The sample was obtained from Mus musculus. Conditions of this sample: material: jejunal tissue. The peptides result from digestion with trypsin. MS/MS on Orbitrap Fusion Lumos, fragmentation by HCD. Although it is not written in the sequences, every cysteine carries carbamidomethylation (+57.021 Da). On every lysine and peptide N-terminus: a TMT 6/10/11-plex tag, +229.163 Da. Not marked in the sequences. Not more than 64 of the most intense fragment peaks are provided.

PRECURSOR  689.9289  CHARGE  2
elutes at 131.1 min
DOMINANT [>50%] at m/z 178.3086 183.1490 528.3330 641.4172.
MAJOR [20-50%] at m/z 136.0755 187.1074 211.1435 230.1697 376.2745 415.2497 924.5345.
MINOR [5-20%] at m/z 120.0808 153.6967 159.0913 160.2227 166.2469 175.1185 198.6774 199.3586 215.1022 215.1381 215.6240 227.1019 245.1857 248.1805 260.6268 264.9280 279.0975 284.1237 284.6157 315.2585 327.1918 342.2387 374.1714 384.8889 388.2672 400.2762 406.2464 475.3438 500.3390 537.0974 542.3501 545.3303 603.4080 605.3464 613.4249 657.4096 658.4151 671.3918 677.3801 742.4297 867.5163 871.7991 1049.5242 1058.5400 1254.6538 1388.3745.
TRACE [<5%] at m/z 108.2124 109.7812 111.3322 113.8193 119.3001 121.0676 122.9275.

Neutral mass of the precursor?
1377.843 Da, obtained as 2 × (m/z − 1.00728).

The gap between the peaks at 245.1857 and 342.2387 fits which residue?
Spacing 97.0530 -> proline (P), residue mass 97.0528.

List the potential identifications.
1) NALLPEGIPLL, 99%

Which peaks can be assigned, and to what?
641.4172 b4, 528.3330 b3, 230.1697 tag ion, 415.2497 b2, 924.5345 b7, 342.2387 y3, 245.1857 y2, 284.1237 int. PEG, 867.5163 b6, 613.4249 a4, 500.3390 a3

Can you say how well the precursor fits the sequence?
The calculated m/z equals 689.9290; accordingly, the error equals -0.1 ppm.